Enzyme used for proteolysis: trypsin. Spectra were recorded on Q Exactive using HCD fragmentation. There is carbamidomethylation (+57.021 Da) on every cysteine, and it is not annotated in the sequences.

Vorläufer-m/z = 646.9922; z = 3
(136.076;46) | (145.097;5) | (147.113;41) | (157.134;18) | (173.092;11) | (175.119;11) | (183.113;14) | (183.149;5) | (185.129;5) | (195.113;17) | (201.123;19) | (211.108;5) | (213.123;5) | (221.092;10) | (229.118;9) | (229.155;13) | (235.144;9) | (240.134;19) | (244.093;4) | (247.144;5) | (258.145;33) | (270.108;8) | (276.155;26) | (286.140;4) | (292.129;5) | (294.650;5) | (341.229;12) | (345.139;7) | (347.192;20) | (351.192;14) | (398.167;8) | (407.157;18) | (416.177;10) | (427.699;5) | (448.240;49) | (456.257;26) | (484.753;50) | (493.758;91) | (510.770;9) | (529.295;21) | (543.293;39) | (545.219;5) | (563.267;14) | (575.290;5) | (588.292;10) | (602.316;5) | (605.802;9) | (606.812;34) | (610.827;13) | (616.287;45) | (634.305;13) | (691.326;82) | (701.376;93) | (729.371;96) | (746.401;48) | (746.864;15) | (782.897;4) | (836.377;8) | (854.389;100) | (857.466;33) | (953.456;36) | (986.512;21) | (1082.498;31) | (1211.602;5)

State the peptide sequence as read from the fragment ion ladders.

The neutral mass is 1937.955 Da for the 3+ precursor at m/z 646.9922.

y ladder, starting at 19.018 for water plus a proton, read from the C-terminus:
y1 147.113: +128.095 = K
y2 276.155: +129.042 = E
y3 347.192: +71.037 = A
y4 448.240: +101.048 = T
y5 563.267: +115.027 = D
y6 634.305: +71.038 = A
y7 691.326: +57.021 = G
y8 854.389: +163.063 = Y
y9 953.456: +99.067 = V
y10 1082.498: +129.042 = E
What is left from the last y ion to MH+: 856.46 = residues not identified by this step

For the b series, read from the N-terminus and start from a proton (1.007):
b2 185.129: +184.122 = a gap, perhaps A + L/I
b3 341.229: +156.100 = R
b4 456.257: +115.028 = D
b5 616.287: +160.030 = C(+57.02)
b6 729.371: +113.084 = L/I
b7 857.466: +128.095 = K
b8 986.512: +129.046 = E

These steps get as far as (184.122 Da)RDCLKEVYGADTAEK, leaving the gaps open. Read L as L or I.

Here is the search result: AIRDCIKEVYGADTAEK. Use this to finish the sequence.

184.122: AI, 184.121 by calculation
Whole peptide: calculated 1937.952 Da, measured 1937.955.

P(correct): 0.99
Marked peaks: 136.08 imm. Y; 145.10 int(TA-CO); 147.11 y1; 157.13 a2; 173.09 int(TA); 185.13 b2; 201.12 int(EV-CO); 211.11 int(EV-H2O); 221.09 int(YG); 229.12 int(EV); 244.09 int(GAD); 258.15 y2-H2O; 276.16 y2; 292.13 int(YGA); 341.23 b3; 345.14 int(GADT); 347.19 y3; 407.16 int(YGAD); 427.70 y8^2; 448.24 y4; 456.26 b4; 484.75 b8-H2O^2; 493.76 b8^2; 543.29 b9^2; 563.27 y5; 588.29 a5; 605.80 y11^2; 616.29 b5; 634.31 y6; 691.33 y7; 701.38 a6; 729.37 b6; 836.38 y8-H2O; 854.39 y8; 857.47 b7; 953.46 y9; 986.51 b8; 1082.50 y10